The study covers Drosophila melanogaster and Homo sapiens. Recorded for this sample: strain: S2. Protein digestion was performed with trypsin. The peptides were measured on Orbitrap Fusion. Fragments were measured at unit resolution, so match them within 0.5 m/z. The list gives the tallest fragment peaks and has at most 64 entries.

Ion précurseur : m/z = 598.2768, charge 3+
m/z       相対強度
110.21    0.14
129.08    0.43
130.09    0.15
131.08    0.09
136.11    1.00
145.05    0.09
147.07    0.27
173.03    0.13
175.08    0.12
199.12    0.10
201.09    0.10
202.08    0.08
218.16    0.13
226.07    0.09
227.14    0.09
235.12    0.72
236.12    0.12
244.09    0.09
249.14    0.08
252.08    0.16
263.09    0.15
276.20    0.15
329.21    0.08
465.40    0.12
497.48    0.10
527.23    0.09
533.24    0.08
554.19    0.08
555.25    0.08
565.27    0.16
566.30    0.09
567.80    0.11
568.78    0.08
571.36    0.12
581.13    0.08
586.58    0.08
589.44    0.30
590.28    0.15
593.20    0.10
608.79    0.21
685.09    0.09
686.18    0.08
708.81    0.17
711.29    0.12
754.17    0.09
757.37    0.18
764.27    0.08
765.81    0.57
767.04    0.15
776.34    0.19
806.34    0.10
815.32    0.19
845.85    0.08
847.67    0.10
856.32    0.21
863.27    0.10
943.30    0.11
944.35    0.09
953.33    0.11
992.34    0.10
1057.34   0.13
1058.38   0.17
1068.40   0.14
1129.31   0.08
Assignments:
ion	m/z
y1 +K	147.07
y2 +A	218.16
y6	764.27
y7 +V	863.27
y8 +E	992.34
y9 +H	1129.31
y9 2+	565.27
y10 2+ +S	608.79
y12 2+ +SL	708.81
y13 2+ +N	765.81
b2 +YV	263.09
y1-H2O	129.08
y2-NH3	201.09
y3-H2O	329.21
a2	235.12
imm(H)	110.21
imm(Y)	136.11
Assignment: YVNSLSHEVC(+57.02)EQEAK (confident)
Modifications: carbamidomethylation on C10
Explained intensity: 45%
Cleavages seen: 9 of 14
From protein: Max-binding protein MNT (Mnt, M9NGP0)
Residues: 504-518